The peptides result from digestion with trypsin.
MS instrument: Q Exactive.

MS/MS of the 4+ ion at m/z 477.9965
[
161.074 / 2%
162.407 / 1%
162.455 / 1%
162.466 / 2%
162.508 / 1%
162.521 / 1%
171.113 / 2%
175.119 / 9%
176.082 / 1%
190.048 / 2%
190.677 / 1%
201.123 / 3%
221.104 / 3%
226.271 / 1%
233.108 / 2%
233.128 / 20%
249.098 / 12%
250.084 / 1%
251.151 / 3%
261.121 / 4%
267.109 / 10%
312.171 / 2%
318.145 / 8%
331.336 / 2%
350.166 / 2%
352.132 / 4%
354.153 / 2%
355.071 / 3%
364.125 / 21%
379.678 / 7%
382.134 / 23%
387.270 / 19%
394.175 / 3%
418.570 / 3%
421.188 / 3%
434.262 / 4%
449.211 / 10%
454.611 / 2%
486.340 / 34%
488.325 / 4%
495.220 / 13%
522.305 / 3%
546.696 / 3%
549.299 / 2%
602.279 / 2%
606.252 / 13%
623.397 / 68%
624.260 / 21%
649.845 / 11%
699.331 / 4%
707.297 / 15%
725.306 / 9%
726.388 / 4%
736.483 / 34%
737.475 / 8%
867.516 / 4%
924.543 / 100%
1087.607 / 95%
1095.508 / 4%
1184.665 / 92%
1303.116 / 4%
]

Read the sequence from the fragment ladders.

Converting the precursor at m/z 477.9965 (4+) to neutral mass gives 1907.957 Da.

With water plus a proton (19.018) as the starting point, the y ladder from the C-terminus reads:
y1 175.119: +156.101 = R
y3 387.270: +212.151 = a gap (could be L/I + V, in either order)
y4 486.340: +99.070 = V
y5 623.397: +137.057 = H
y6 736.483: +113.086 = L/I
y7 867.516: +131.033 = M
y8 924.543: +57.027 = G
y9 1087.607: +163.064 = Y
y10 1184.665: +97.058 = P
Subtracting the last y ion from MH+: 724.30 = a gap that this step does not resolve

The b-ion series, read from the N-terminus, with a start of 1.007 (one proton):
b2 267.109: +266.102 = a gap (could be E + H, in either order)
b3 382.134: +115.025 = D
b4 495.220: +113.086 = L/I
b5 624.260: +129.040 = E
b6 725.306: +101.046 = T

Putting the steps together: (266.102 Da)DLETPYGMLHV(212.151 Da)R. This is not a full sequence. Any L could be I.

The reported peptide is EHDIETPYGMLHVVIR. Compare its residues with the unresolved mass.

266.102 Da is EH, whose residues add up to 266.102.
212.151 Da is VI, whose residues add up to 212.152.
The peptide's calculated mass is 1907.956 Da.

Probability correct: 0.99
Peak identities:
y(1)	175.119
internal PY-CO	233.128
b(2)-H2O	249.098
internal LH	251.151
internal PY	261.121
b(2)	267.109
internal PYG	318.145
internal YGM	352.132
b(6)-H2O 2+	354.153
b(3)-H2O	364.125
b(3)	382.134
y(3)	387.270
y(7) 2+	434.262
y(4)	486.340
b(4)	495.220
b(5)-H2O	606.252
y(5)	623.397
b(5)	624.260
internal PYGMLH	699.331
b(6)-H2O	707.297
b(6)	725.306
y(6)	736.483
y(7)	867.516
y(8)	924.543
y(9)	1087.607
y(10)	1184.665